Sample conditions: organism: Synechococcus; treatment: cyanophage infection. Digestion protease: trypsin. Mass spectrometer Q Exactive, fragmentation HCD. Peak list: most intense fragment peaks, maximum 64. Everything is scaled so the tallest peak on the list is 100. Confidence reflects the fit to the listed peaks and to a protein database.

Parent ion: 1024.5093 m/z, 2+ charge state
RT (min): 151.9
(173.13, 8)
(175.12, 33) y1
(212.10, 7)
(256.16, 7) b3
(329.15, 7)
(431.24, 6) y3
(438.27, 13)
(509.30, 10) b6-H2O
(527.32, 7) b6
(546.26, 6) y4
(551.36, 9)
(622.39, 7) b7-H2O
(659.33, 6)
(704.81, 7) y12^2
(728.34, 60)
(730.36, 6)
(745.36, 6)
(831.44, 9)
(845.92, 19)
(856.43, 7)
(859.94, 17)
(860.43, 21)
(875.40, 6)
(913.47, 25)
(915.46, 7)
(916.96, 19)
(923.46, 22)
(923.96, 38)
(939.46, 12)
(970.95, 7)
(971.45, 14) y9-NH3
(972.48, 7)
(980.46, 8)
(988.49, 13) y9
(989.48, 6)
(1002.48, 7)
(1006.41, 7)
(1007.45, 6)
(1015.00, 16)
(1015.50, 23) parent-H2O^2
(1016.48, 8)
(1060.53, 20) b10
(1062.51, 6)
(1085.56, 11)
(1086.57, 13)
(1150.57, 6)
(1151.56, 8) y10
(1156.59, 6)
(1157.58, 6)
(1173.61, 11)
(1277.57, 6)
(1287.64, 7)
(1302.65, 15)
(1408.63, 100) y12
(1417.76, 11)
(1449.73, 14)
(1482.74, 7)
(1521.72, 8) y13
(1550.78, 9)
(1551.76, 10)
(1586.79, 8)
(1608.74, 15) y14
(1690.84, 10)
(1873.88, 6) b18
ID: VGVIASLPC[Carbamidomethyl]YSAANVDQQR
ID confidence: 90%
Monoisotopic mass: 2047.0157 Da | Cleavages seen: 9 of 18 | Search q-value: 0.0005 | Observed mass: 2047.004 Da
Likely co-fragmented peptide: VDNPATFELFGKPGHFDR, charge 2, m/z 1024.00; its peaks: b3 329.15, y6 728.34, y8 913.47, y10 1173.61, y11 1302.65, y12 1449.73, y13 1550.78